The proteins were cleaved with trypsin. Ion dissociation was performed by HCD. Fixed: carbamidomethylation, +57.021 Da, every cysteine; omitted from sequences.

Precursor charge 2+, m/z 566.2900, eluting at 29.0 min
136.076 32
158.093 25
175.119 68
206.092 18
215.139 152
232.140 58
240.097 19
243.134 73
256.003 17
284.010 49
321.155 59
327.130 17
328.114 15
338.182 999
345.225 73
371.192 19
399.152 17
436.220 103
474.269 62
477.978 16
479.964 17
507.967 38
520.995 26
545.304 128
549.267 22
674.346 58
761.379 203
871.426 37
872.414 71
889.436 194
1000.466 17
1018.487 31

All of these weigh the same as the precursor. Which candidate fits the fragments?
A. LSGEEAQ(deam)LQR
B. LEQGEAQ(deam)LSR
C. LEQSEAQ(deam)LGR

(C)
Tally of matched b and y ions: 3 for A, 6 for B and 11 for C.

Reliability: 90%
Fragment ions: y1-NH3 158.093, y1 175.119, a2 215.139, y2 232.140, b2 243.134, y3 345.225, b3 371.192, y8-H2O++ 436.220, y4 474.269, y5 545.304, y6 674.346, y7 761.379, y8-H2O 871.426, y8-NH3 872.414, y8 889.436, y9-H2O 1000.466, y9 1018.487